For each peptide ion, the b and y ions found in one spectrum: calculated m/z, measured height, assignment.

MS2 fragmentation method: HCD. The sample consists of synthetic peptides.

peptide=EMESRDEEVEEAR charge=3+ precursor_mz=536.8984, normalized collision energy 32
175.119 20 y1
246.156 53 y2
302.158 3 y5²⁺
375.199 38 y3
504.241 98 y4
566.765 10 y9²⁺
603.310 50 y5
610.281 62 y10²⁺
674.802 100 y11²⁺
732.352 17 y6
740.323 17 y12²⁺
861.395 2 y7
976.422 4 y8
1006.378 6 b8

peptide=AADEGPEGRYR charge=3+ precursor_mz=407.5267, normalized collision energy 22
143.081 13 b2
258.108 3 b3
276.156 2 y4²⁺
389.204 3 y6²⁺
417.714 19 y7²⁺
482.236 21 y8²⁺
539.749 100 y9²⁺
575.268 24 y10²⁺

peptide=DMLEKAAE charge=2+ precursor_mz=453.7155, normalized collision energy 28
148.060 18 y1
247.075 42 b2
290.135 2 y3
330.682 9 y6²⁺
360.159 5 b3
396.202 3 y7²⁺
418.230 24 y4
489.201 3 b4
547.272 56 y5
660.356 100 y6
688.333 6 b6
759.371 8 b7